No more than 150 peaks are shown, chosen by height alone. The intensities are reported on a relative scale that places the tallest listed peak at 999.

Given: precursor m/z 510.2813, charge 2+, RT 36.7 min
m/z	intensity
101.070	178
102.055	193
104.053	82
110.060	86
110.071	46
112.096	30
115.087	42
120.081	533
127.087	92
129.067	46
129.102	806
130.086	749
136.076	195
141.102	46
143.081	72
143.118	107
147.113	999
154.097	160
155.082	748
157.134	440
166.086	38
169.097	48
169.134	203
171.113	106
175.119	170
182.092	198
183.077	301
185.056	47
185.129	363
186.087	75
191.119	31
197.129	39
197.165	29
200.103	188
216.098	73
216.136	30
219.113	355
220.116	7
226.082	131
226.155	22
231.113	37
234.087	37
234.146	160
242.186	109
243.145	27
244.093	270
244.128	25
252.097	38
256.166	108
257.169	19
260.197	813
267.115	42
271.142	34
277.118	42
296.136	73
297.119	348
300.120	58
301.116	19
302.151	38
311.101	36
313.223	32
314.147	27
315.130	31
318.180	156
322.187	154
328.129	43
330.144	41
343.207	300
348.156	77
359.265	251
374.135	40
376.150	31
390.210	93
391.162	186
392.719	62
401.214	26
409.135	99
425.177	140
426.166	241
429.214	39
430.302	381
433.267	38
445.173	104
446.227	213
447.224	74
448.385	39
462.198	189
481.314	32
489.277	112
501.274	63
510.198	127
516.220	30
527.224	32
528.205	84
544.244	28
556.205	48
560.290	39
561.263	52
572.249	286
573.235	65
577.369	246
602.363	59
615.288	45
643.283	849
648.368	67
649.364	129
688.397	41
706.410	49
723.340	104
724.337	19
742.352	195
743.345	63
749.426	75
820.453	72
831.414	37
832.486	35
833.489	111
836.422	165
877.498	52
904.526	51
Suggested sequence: QANEFAVLK
Assignment confidence: 99%
Other contenders: -
PTMs: none
Chemical formula: C46H74N12O14
Precursor error: +3.2 ppm
Matched intensity: 61%
Source protein: Pyruvate, phosphate dikinase (TPE_0041, S6A7R4)
Protein positions: 31-39
Order not fixed by the main ion series: Q1-A2
Annotation: 101.070: a1, 102.055: immonium E, 120.081: immonium F, 129.102: y1-H2O, 130.086: y1-NH3, 143.118: AV-CO internal, 147.113: y1, 171.113: AV internal, 182.092: b2-H2O, 183.077: b2-NH3, 186.087: AN internal, 191.119: FA-CO internal, 200.103: b2, 216.098: NE-CO internal, 219.113: FA internal, 220.116: FA internal 13C, 226.082: NE-H2O internal, 242.186: y2-H2O, 244.093: NE internal, 260.197: y2, 277.118: EF internal, 296.136: b3-H2O, 297.119: b3-NH3, 314.147: b3, 315.130: ANE internal, 318.180: FAV internal, 330.144: EFA-H2O internal, 348.156: EFA internal, 359.265: y3, 391.162: NEF internal, 425.177: b4-H2O, 426.166: b4-NH3, 430.302: y4, 447.224: EFAV internal, 462.198: ANEF internal, 501.274: precursor-H2O²⁺, 572.249: b5-H2O, 573.235: b5-NH3, 577.369: y5, 643.283: b6-H2O, 688.397: y6-H2O, 706.410: y6, 742.352: b7-H2O, 820.453: y7

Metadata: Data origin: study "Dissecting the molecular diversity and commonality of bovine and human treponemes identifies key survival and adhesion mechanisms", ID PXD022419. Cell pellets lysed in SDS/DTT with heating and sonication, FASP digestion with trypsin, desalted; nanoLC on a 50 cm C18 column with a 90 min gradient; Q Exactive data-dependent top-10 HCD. Sample conditions: organism: Treponema pedis; material: cell pellet. Digest: trypsin. Recorded on Q Exactive.